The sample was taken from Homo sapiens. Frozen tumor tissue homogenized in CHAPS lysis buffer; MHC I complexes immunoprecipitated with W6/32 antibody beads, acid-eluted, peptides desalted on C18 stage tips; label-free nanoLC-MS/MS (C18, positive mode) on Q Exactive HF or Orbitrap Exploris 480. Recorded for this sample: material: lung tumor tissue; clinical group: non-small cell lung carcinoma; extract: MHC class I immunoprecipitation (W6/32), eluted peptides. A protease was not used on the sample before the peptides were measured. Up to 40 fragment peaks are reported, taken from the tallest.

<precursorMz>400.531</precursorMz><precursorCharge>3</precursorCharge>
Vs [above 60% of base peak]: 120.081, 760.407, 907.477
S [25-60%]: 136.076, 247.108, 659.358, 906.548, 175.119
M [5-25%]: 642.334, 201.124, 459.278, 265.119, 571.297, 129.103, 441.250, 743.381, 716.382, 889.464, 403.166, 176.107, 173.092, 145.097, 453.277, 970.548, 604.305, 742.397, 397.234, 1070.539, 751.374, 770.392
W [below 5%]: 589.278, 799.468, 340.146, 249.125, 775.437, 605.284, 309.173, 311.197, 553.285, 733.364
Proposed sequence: EYFTAEQRR [99%]
Chemical formula: C52H78N16O17
Calculated mass: 1198.5731 Da
Cleavages seen: 6 of 8
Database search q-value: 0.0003
Species: Homo sapiens
Precursor neutral mass: 1198.571 Da
Residues the ladder does not order: A5-E6, Q7-R8
Matched peaks:
ion	m/z
y1	175.12
y3	459.28
y5	659.36
y6	760.41
y7	907.48
y8	1070.54
y4-NH3	571.30
y5-NH3	642.33
y6-H2O	742.40
y6-NH3	743.38
y7-H2O	889.46
a2	265.12
internal-TA-CO	145.10
internal-TA	173.09
internal-FT	249.13
imm. F	120.08
imm. Y	136.08